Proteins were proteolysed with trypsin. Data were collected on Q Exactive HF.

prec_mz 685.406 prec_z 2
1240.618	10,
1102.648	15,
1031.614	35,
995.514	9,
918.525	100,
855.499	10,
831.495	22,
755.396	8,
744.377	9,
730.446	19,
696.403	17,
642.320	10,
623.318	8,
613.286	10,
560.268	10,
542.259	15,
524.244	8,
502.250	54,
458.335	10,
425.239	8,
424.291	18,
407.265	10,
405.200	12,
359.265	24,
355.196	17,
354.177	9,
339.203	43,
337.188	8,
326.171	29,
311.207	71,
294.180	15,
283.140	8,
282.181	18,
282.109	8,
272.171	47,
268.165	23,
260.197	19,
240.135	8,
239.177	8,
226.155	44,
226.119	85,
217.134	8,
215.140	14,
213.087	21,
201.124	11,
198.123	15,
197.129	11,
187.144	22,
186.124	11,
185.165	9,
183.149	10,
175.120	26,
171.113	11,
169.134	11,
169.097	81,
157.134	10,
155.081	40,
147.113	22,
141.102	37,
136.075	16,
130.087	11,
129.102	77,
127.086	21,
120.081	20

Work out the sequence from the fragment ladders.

Charge 2+ and m/z 685.406 put the neutral mass of the precursor at 1368.797 Da.

Starting from water plus a proton (19.018), the y series reads from the C-terminus:
y1 147.113: +128.095 = K
y2 260.197: +113.084 = L/I
y3 359.265: +99.068 = V
y4 458.335: +99.070 = V
y(n) 730.446: +272.111 = a gap that this step does not resolve
y(n) 831.495: +101.049 = T
y(n) 918.525: +87.030 = S
y(n) 1031.614: +113.089 = L/I
y(n) 1102.648: +71.034 = A
Interval from the last y ion to the full peptide (MH+): 267.16 = a gap that this step does not resolve

From the N-terminus, the b series, with one proton (1.007) as its origin:
b2 171.113: +170.106 = tentatively A + V, or G + L/I, order unknown
b3 268.165: +97.052 = P
b4 339.203: +71.038 = A

Partial sequence: (170.106 Da)PALST(272.111 Da)VVLK. Leu and Ile weigh the same, so both are written L.

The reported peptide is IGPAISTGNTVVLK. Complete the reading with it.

The gap of 170.106 is IG, calculated 170.106.
The gap of 272.111 is GNT, calculated 272.112.
Total: 1368.798 Da calculated, 1368.797 Da from the precursor.

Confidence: near certain
Matched peaks:
mz,ion
918.525,y9
226.119,internal GPA
129.102,y1-H2O
311.207,a4
339.203,b4
1031.614,y10
359.265,y3
268.165,b3
831.495,y8
147.113,y1
260.197,y2
730.446,y7
282.181,internal PAI
1102.648,y11
171.113,b2
130.087,y1-NH3
458.335,y4